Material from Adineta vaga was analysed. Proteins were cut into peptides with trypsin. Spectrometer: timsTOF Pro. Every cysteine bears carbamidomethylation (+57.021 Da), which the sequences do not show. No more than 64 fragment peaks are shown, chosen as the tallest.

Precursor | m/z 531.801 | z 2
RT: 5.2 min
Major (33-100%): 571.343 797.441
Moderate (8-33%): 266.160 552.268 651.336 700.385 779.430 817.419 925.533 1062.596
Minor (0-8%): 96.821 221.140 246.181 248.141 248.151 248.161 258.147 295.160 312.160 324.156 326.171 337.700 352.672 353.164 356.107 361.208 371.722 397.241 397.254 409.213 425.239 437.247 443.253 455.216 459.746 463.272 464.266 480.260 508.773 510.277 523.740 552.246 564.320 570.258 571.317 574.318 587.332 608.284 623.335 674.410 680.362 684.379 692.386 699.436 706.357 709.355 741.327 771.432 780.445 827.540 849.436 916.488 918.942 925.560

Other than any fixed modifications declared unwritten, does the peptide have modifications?
No, nothing to report.

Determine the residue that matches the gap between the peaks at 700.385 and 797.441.
Taking the difference yields 97.056, in agreement with proline (P), residue mass 97.053.

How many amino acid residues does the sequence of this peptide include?
The peptide is 9 residues long.

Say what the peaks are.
{"797.441": "y7", "571.343": "y5", "1062.596": "prec", "817.419": "b7", "552.268": "int. PEPID", "266.160": "b2", "925.533": "y8", "651.336": "int. PEPIDV", "700.385": "y6", "779.430": "y7-H2O", "248.151": "b2-H2O", "326.171": "int. PID", "916.488": "b8", "425.239": "int. PIDV", "409.213": "b7++", "246.181": "y2", "324.156": "int. PEP", "455.216": "int. EPID", "463.272": "y8++", "361.208": "y3", "295.160": "b5++", "684.379": "b6-H2O"}

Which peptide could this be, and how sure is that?
#1 HKPEPIDVK | 99%

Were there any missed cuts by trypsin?
Missed sites: 0.

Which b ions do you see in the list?
b2, b5, b7 and b8.

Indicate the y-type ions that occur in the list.
y2, y3, y5, y6, y7 and y8.